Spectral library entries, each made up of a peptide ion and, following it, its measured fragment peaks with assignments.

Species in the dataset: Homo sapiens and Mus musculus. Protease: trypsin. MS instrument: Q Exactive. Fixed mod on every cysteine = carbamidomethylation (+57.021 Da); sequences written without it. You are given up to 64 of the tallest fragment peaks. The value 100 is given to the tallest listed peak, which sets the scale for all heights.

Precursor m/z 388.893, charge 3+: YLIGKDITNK
101.060 3
110.072 9
111.045 7
119.050 8
120.081 33
127.087 4
129.055 15
129.103 47 y1-H2O
130.087 11 y1-NH3
136.076 100 immonium Y
141.102 2
143.118 2
147.044 6
147.066 8
147.113 11 y1
149.045 2
155.083 2
157.134 2
159.092 2
167.056 5
171.113 2
171.149 2
175.087 2
175.119 13
178.054 3
186.124 10
187.144 2
197.130 2
199.181 15
201.125 3
204.136 2
223.064 18
225.043 8
226.120 4
227.177 4
249.160 28 a2
261.157 6 y2
277.155 4 b2
281.050 2
285.010 9
286.010 3
288.202 3
299.062 10
301.151 2 internal-GKD
322.189 5
331.176 6
347.847 4
349.190 2
355.071 25
359.708 2 y6^2
362.204 8 y3
370.884 2
414.234 5 internal-IGKD
444.763 10 y8^2
475.286 5 y4
485.266 2
501.306 2 y9^2
506.775 3
590.316 10 y5
609.312 2
662.347 2
718.409 2 y6
758.397 2
775.431 19 y7
Match probability: 99%

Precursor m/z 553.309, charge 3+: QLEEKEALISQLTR
101.071 9 a1
102.055 10 immonium E
110.071 6
120.081 58
129.102 21
136.075 9
144.047 4
147.112 4
157.133 4
175.118 14 y1
178.053 11
189.057 4
196.144 7
197.128 13
199.180 5
201.086 4 internal-EA
210.025 16
214.154 12 a2
216.098 8 internal-SQ
224.138 5 b2-H2O
225.122 5 b2-NH3
231.096 4
233.164 41
240.133 6
242.149 4 b2
261.159 11
276.166 10 y2
310.175 8
329.182 5 internal-KEA
353.180 4 b3-H2O
361.178 5
389.249 19 y3
405.702 5 b7-H2O^2
442.265 6 internal-KEAL
448.246 14
462.245 6 b8-H2O^2
482.219 5 b4-H2O
500.292 5
504.788 8
514.263 6
517.308 17 y4
547.303 5 precursor-H2O^3
586.329 4 y5-H2O
587.321 5
604.340 100 y5
643.308 6
682.336 4
700.368 5 y12-NH3^2
717.423 39 y6
721.351 4
722.338 5
740.340 6 b6-NH3
774.364 5
810.396 5 b7-H2O
811.383 13 b7-NH3
830.509 10 y7
843.386 28
896.474 4
901.544 8 y8
923.485 5 b8-H2O
924.469 9 b8-NH3
956.466 5
965.503 4
1030.596 4
Match probability: 99%

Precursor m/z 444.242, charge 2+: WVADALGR
102.056 3
110.072 4
116.071 2
120.081 11
129.103 11
130.066 4
130.087 2
132.081 2
136.076 4
143.118 2
147.113 4
149.045 10
157.134 8
158.093 2 y1-NH3
159.078 1
159.092 11 immonium W
167.056 15
170.060 6
171.113 1
173.129 2
175.119 9 y1
183.113 2
185.129 2
186.129 4
187.087 3
197.129 2
201.124 1
213.139 4
223.064 3
223.107 1
225.043 7
232.141 2 y2
233.165 1
241.134 10
245.127 1
258.109 2 internal-ADA
258.161 15 a2
269.128 2
286.155 4 b2
288.204 2
312.172 1
324.986 3
333.189 4
341.018 15
342.999 4
345.224 2 y3
359.029 100
401.292 3
416.262 9 y4
429.090 8
432.257 6
468.222 2
516.314 3
531.289 5 y5
545.305 4
569.266 2
573.290 2
597.260 3
602.326 24 y6
617.357 2
701.398 8 y7
Match probability: 99%